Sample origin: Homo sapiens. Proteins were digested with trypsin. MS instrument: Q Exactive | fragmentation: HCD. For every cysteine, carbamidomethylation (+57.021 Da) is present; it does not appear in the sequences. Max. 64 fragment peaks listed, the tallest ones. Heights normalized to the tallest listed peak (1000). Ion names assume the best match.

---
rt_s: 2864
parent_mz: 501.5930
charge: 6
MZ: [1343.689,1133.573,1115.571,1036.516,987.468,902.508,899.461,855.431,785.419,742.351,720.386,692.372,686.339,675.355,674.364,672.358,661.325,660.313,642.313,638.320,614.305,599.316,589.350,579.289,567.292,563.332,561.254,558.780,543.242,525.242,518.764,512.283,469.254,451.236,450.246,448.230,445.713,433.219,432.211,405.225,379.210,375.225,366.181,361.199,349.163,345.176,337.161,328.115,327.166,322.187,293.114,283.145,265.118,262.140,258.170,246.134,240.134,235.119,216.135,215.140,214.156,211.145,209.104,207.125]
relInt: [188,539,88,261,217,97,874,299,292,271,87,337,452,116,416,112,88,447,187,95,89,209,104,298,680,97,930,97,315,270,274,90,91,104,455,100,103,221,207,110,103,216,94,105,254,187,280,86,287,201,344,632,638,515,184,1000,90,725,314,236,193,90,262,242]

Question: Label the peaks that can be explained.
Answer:
207.125	internal-PH-CO
209.104	internal-AH
211.145	internal-LP
216.135	b2
235.119	internal-PH
262.140	y2
265.118	internal-YE-CO
293.114	internal-YE
322.187	internal-LAH
327.166	b3-H2O
337.161	internal-AHQ
345.176	b3
349.163	internal-PHN
375.225	y3
379.210	internal-HQL
432.211	b4
448.230	internal-PHNV
450.246	internal-LAHQ
512.283	y4
518.764	y9 2+
543.242	b5-H2O
558.780	y10-NH3 2+
561.254	b5
567.292	y10 2+
599.316	y5
642.313	b11 2+
660.313	b6
672.358	y12 2+
686.339	y6
720.386	y13-NH3 2+
785.419	y7
899.461	y8
1036.516	y9
1115.571	y10-H2O
1133.573	y10

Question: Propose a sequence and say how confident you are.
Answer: {"SKESEVFYELAHQLPLPHNVSSHLDK": "near certain"}

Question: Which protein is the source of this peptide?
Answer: Hypoxia-inducible factor 1-alpha (HIF1A, Q16665), residues 31 to 56.